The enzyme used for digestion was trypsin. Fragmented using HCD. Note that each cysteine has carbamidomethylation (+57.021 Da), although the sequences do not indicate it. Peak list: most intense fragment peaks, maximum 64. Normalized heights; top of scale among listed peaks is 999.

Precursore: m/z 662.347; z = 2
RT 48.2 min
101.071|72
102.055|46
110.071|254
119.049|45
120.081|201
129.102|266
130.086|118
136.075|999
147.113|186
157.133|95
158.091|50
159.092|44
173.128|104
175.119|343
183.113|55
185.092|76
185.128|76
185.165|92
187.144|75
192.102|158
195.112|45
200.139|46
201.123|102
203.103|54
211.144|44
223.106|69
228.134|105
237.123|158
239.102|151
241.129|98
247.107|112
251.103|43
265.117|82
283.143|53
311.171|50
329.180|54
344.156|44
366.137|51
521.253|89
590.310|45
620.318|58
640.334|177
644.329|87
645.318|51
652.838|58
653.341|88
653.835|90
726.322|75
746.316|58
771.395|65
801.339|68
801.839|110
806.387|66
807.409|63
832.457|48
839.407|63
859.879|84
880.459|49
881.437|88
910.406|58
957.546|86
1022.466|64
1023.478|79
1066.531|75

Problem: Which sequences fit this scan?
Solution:
1) TRNLLAYMGER - near certain, 99%

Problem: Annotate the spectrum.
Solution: 175.119: y1+, 726.322: y6+, 839.407: y7+, 1066.531: y9+, 832.457: b7+, 158.091: y1-NH3+, 344.156: y3-NH3+, 241.129: b2-NH3+, 653.341: parent-H2O++, 653.835: parent-NH3++, 102.055: imm(E), 136.075: imm(Y)